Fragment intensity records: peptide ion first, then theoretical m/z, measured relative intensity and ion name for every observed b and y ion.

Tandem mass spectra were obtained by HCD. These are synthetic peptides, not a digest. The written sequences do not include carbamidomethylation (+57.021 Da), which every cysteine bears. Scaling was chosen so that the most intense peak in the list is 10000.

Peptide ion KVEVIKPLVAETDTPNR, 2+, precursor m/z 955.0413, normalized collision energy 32
175.119 <400> (y(1))
228.171 <300> (b(2))
357.213 <700> (b(3))
386.215 <400> (y(3))
456.282 <1700> (b(4))
487.262 <2700> (y(4))
569.366 <2700> (b(5))
670.862 <300> (y(12)²⁺)
697.461 <1801> (b(6))
703.337 <500> (y(6))
727.404 <100> (y(13)²⁺)
832.380 <200> (y(7))
841.460 <500> (y(15)²⁺)
890.994 <300> (y(16)²⁺)
903.417 <700> (y(8))
1002.485 <500> (y(9))
1006.666 <300> (b(9))
1115.569 <300> (y(10))
1212.622 <10000> (y(11))
1340.717 <2600> (y(12))
1422.820 <500> (b(13))
1453.801 <1400> (y(13))
1552.869 <300> (y(14))
1681.912 <200> (y(15))

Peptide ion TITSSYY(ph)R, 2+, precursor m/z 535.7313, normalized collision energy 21
215.139 <4099> (b(2))
316.187 <1100> (b(3))
418.149 <200> (y(2))
428.665 <2100> (y(6)²⁺)
485.208 <200> (y(7)²⁺)
581.212 <800> (y(3))
668.244 <1200> (y(4))
755.276 <2100> (y(5))
856.324 <10000> (y(6))

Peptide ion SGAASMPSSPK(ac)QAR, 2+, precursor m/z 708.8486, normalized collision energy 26
216.098 <700> (b(3))
287.135 <500> (b(4))
374.167 <500> (b(5))
456.749 <1000> (y(8)²⁺)
505.208 <700> (b(6))
522.269 <400> (y(9)²⁺)
601.303 <100> (y(11)²⁺)
641.373 <500> (y(5))
728.405 <300> (y(6))
815.437 <400> (y(7))
912.490 <10000> (y(8))
1043.530 <1000> (y(9))
1130.562 <1000> (y(10))
1201.599 <100> (y(11))

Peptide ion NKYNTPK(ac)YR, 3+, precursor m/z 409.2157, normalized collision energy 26
136.074 <1100> (immonium Y)
175.119 <900> (y(1))
243.145 <800> (b(2))
303.174 <4800> (y(4)²⁺)
311.153 <200> (b(5)²⁺)
338.182 <3401> (y(2))
353.698 <300> (y(5)²⁺)
406.208 <600> (b(3))
508.288 <3601> (y(3))
520.251 <1600> (b(4))
556.298 <500> (y(8)²⁺)
605.341 <10000> (y(4))
621.299 <400> (b(5))
706.388 <100> (y(5))

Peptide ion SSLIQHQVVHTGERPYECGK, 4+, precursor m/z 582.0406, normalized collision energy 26
147.113 <1000> (y(1))
175.071 <2000> (b(2))
288.155 <2000> (b(3))
445.203 <2000> (y(11)³⁺)
548.248 <2000> (y(9)²⁺)
598.772 <3000> (y(10)²⁺)
599.621 <6001> (y(15)³⁺)
642.308 <3000> (y(16)³⁺)
666.357 <1000> (b(6))
667.301 <3999> (y(11)²⁺)
680.002 <10000> (y(17)³⁺)
716.836 <2000> (y(12)²⁺)
717.697 <7002> (y(18)³⁺)
746.708 <1000> (y(19)³⁺)
766.370 <1000> (y(13)²⁺)
830.399 <1000> (y(14)²⁺)
898.928 <1000> (y(15)²⁺)

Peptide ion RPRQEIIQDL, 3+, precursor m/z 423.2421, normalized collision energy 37
132.102 <3401> (y(1))
205.635 <200> (b(3)²⁺)
247.129 <800> (y(2))
254.161 <300> (b(2))
269.664 <500> (b(4)²⁺)
334.185 <10000> (b(5)²⁺)
390.727 <3401> (b(6)²⁺)
410.262 <200> (b(3))
447.269 <1600> (b(7)²⁺)
511.299 <1300> (b(8)²⁺)
538.321 <100> (b(4))
568.812 <900> (b(9)²⁺)
667.363 <300> (b(5))
780.448 <600> (b(6))
893.532 <200> (b(7))

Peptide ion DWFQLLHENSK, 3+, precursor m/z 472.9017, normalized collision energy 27
147.113 <700> (y(1))
234.145 <200> (y(2))
302.114 <2100> (b(2))
307.648 <300> (y(5)²⁺)
348.188 <400> (y(3))
364.190 <300> (y(6)²⁺)
420.732 <800> (y(7)²⁺)
477.230 <700> (y(4))
484.762 <1300> (y(8)²⁺)
558.296 <10000> (y(9)²⁺)
614.289 <1600> (y(5))
651.336 <800> (y(10)²⁺)
727.373 <1300> (y(6))
840.457 <2100> (y(7))

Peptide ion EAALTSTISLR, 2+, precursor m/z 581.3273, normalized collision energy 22
175.119 <400> (y(1))
201.087 <1500> (b(2))
272.124 <3101> (b(3))
288.203 <300> (y(2))
375.235 <2000> (y(3))
385.208 <1600> (b(4))
389.227 <200> (y(7)²⁺)
445.769 <600> (y(8)²⁺)
481.287 <500> (y(9)²⁺)
486.256 <900> (b(5))
488.319 <1100> (y(4))
573.288 <200> (b(6))
589.367 <1801> (y(5))
676.399 <6099> (y(6))
777.446 <10000> (y(7))
787.420 <100> (b(8))
890.531 <2200> (y(8))
961.568 <1700> (y(9))

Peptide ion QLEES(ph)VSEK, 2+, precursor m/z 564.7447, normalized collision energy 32
147.113 <6099> (y(1))
242.150 <1300> (b(2))
276.155 <1500> (y(2))
363.187 <10000> (y(3))
371.193 <700> (b(3))
462.256 <2500> (y(4))
629.254 <1700> (y(5))
887.339 <600> (y(7))
1000.423 <800> (y(8))

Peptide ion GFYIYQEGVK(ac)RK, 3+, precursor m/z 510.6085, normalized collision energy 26
205.097 <800> (b(2))
368.160 <600> (b(3))
443.759 <500> (y(7)²⁺)
473.319 <100> (y(3))
525.291 <5200> (y(8)²⁺)
581.833 <4600> (y(9)²⁺)
629.409 <400> (y(5))
663.364 <10000> (y(10)²⁺)
758.452 <500> (y(6))
886.510 <300> (y(7))
1049.574 <500> (y(8))

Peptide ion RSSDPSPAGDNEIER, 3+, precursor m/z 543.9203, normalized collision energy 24
175.119 <200> (y(1))
272.130 <300> (b(5)²⁺)
304.162 <200> (y(2))
315.646 <400> (b(6)²⁺)
364.172 <500> (b(7)²⁺)
399.691 <500> (b(8)²⁺)
416.693 <200> (y(7)²⁺)
417.246 <300> (y(3))
428.201 <200> (b(9)²⁺)
446.199 <1600> (b(4))
500.738 <10000> (y(9)²⁺)
543.252 <3201> (b(5))
544.254 <3000> (y(10)²⁺)
546.288 <300> (y(4))
607.258 <200> (b(12)²⁺)
630.284 <5801> (b(6))
660.331 <400> (y(5))
775.358 <400> (y(6))
798.374 <300> (b(8))
832.380 <2100> (y(7))
903.417 <1000> (y(8))
1000.469 <1500> (y(9))

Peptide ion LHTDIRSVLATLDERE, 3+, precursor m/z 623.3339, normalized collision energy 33
148.060 <900> (y(1))
251.150 <6299> (b(2))
304.162 <700> (y(2))
331.161 <200> (y(5)²⁺)
352.198 <400> (b(3))
412.225 <200> (b(7)²⁺)
433.204 <5000> (y(3))
461.759 <700> (b(8)²⁺)
467.225 <600> (b(4))
518.301 <500> (b(9)²⁺)
548.231 <700> (y(4))
553.819 <300> (b(10)²⁺)
580.309 <1000> (b(5))
604.343 <400> (b(11)²⁺)
644.846 <200> (y(11)²⁺)
661.315 <700> (y(5))
701.388 <8701> (y(12)²⁺)
718.399 <300> (b(13)²⁺)
758.902 <1700> (y(13)²⁺)
762.363 <1100> (y(6))
809.426 <10000> (y(14)²⁺)
833.400 <1300> (y(7))
877.955 <900> (y(15)²⁺)
922.510 <200> (b(8))
946.484 <700> (y(8))
1106.632 <200> (b(10))
1132.584 <300> (y(10))